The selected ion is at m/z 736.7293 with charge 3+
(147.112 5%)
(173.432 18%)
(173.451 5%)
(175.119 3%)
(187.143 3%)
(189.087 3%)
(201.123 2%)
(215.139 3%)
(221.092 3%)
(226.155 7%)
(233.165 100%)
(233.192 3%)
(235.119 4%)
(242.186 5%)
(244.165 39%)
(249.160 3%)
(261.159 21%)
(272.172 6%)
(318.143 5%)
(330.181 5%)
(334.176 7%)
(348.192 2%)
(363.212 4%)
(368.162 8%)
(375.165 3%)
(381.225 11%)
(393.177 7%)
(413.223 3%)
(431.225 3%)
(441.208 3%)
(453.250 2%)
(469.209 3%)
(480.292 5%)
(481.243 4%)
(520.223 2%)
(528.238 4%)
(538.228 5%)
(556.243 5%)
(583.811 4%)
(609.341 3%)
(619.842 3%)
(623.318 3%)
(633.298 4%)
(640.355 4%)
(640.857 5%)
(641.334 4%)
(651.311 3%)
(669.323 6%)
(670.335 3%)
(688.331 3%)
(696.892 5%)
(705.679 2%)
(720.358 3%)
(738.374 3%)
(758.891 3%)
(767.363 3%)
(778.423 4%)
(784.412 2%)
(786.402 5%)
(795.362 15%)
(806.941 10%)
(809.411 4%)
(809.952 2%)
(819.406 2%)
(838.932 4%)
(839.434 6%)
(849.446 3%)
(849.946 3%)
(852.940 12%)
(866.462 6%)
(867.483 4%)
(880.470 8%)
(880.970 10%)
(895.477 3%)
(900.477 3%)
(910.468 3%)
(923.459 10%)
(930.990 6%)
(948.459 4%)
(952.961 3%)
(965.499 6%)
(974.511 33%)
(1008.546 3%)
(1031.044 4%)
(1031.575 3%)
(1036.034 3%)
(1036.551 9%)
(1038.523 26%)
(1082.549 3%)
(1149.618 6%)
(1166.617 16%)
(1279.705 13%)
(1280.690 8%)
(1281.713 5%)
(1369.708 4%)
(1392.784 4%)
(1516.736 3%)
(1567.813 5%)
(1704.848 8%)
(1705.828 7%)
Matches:
  FISTFGYIIKGDKEEVHPK	firm
Modifications: none; Calculated monoisotopic mass: 2207.1627 Da; Precursor mass error: +1.5 ppm; Explained intensity: 61%; Source protein: Ribonuclease R (rnr, Q185A2); Position in protein: 488-506; Protein's organism: Clostridioides difficile; Residues whose order the peaks leave open: G11-D12
Fragment matches: 147.112 is y1 | 189.087 is internal-ST | 201.123 is internal-IS | 221.092 is internal-GY | 226.155 is y2-H2O | 233.165 is a2 | 235.119 is internal-HP | 242.186 is internal-IK | 244.165 is y2 | 261.159 is b2 | 330.181 is b3-H2O | 334.176 is internal-GYI | 348.192 is b3 | 363.212 is y3-H2O | 368.162 is internal-FGY | 381.225 is y3 | 393.177 is internal-STFG | 431.225 is b4-H2O | 469.209 is internal-TFGY | 480.292 is y4 | 481.243 is internal-FGYI | 583.811 is y10++ | 609.341 is y5 | 640.355 is y11++ | 640.857 is y11++ 13C | 696.892 is y12++ | 720.358 is y6-H2O | 738.374 is y6 | 778.423 is y13++ | 806.941 is y14++ | 849.446 is y7-NH3 | 866.462 is y7 | 880.470 is y15++ | 880.970 is y15++ 13C | 930.990 is y16++ | 965.499 is y17-H2O++ | 974.511 is y17++ | 1031.044 is y18++ | 1038.523 is y9 | 1166.617 is y10 | 1279.705 is y11 | 1392.784 is y12

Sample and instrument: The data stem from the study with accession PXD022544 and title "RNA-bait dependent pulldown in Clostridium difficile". The origin of the sample is Clostridioides difficile 630. The peptides result from digestion with trypsin. Acquisition: HCD on Orbitrap Fusion.